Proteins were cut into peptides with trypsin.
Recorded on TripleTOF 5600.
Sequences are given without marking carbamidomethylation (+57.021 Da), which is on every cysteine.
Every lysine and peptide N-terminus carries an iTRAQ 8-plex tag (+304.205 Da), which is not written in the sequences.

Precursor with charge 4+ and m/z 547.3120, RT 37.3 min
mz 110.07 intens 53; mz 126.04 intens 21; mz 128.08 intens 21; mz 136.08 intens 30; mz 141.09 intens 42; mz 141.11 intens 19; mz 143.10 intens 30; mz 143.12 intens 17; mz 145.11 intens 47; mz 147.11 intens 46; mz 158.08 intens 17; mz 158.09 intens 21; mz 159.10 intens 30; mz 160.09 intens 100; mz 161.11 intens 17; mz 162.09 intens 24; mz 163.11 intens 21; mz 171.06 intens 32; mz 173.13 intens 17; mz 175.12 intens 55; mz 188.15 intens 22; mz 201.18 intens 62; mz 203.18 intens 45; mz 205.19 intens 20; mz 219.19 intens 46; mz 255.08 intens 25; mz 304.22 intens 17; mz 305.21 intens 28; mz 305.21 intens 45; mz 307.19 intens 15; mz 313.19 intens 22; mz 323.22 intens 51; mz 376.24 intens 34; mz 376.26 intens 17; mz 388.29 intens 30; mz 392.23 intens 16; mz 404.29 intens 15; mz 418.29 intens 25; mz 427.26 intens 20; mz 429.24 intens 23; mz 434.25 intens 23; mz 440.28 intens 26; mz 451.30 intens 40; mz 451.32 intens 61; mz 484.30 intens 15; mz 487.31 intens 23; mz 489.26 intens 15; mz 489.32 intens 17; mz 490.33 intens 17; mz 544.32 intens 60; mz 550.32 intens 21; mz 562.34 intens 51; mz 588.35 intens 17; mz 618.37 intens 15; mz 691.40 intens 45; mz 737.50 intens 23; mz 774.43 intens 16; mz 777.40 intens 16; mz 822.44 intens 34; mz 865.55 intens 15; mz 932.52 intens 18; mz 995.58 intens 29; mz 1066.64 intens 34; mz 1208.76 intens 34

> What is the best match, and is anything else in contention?
EKEAGLQMFGQLAR (99%)

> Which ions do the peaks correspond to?
- 544.32: y5
- 175.12: y1
- 562.34: b5++
- 691.40: y6
- 305.21: tag ion
- 1066.64: b4
- 822.44: y7
- 995.58: b3
- 434.25: b1
- 487.31: y4
- 158.09: y1-NH3

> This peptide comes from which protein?
Ubiquitin conjugation factor E4 A (Ube4a, E9Q735), residues 793 to 806.